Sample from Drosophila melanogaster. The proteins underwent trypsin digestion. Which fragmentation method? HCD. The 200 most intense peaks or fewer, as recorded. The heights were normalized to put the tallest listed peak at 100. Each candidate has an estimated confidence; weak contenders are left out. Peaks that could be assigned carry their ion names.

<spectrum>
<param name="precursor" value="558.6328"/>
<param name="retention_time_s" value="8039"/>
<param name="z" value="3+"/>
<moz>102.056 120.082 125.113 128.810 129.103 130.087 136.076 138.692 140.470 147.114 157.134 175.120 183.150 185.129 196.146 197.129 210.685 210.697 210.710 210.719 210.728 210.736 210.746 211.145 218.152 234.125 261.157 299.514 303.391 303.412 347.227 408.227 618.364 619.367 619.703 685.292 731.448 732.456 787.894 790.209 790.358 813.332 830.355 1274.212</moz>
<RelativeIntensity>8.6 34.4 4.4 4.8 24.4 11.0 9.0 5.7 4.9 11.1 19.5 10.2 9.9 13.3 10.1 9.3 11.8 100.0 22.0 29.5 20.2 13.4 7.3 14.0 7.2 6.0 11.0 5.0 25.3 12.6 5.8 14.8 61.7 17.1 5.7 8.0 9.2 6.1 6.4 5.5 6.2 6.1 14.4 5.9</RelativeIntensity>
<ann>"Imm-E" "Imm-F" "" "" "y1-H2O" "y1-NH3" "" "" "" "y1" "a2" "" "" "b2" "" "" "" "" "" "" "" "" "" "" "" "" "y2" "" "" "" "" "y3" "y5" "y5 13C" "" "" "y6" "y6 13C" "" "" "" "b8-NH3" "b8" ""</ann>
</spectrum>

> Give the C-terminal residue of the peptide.
Lysine [K].

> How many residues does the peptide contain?
A total of 15 residues.

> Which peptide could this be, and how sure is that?
ALSDEANELLPIFNK [confident]

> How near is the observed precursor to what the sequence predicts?
The expected m/z is 558.6297, making the error +5.6 ppm.